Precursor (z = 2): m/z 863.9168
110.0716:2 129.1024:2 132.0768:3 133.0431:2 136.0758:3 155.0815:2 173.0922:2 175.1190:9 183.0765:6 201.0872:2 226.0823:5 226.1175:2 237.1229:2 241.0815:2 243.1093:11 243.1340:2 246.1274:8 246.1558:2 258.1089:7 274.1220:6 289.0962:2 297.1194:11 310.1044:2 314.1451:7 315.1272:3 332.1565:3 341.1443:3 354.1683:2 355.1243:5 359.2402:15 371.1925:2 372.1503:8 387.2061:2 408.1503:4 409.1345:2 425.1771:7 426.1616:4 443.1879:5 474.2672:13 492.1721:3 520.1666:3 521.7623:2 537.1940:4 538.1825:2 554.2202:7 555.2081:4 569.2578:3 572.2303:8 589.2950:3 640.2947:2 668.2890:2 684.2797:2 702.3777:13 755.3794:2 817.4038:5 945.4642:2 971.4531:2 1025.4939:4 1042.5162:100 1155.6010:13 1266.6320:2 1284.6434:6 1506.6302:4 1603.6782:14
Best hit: EANQEIPQDLDDLAR
Chance of being right: 99%
Elemental formula: C71H115N21O29 | Bond coverage: 13 of 14 | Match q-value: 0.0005 | Residues the ladder does not order: E1-A2
Ion assignments:
| m/z | ion |
|---|---|
| 175.1190 | y1 |
| 246.1558 | y2 |
| 359.2402 | y3 |
| 474.2672 | y4 |
| 589.2950 | y5 |
| 702.3777 | y6 |
| 817.4038 | y7 |
| 945.4642 | y8 |
| 1042.5162 | y9 |
| 521.7623 | y9 2+ |
| 1155.6010 | y10 |
| 1284.6434 | y11 |
| 201.0872 | b2 |
| 315.1272 | b3 |
| 443.1879 | b4 |
| 572.2303 | b5 |
| 1025.4939 | y9-NH3 |
| 1266.6320 | y11-H2O |
| 183.0765 | b2-H2O |
| 297.1194 | b3-H2O |
| 425.1771 | b4-H2O |
| 426.1616 | b4-NH3 |
| 554.2202 | b5-H2O |
| 555.2081 | b5-NH3 |
| 668.2890 | b6-NH3 |
| 173.0922 | a2 |
| 226.1175 | internal PQ |
| 243.1093 | internal NQ |
| 243.1340 | internal EI |
| 258.1089 | internal QE |
| 314.1451 | internal ANQ |
| 341.1443 | internal PQD |
| 371.1925 | internal QEI |
| 372.1503 | internal NQE |
| 569.2578 | internal PQDLD |
| 684.2797 | internal PQDLDD |

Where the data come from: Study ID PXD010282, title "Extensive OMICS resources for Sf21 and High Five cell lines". Organisms in this study: Spodoptera frugiperda and Trichoplusia ni. Sample details: strain: Sf21; material: cells; extract: tryptic peptides, high pH reversed-phase prefractionated; method: MaxQuant Andromeda peak list, HCD FTMS. Peptides were generated by digestion with trypsin. Note that fragments of known charge are reported as if singly charged.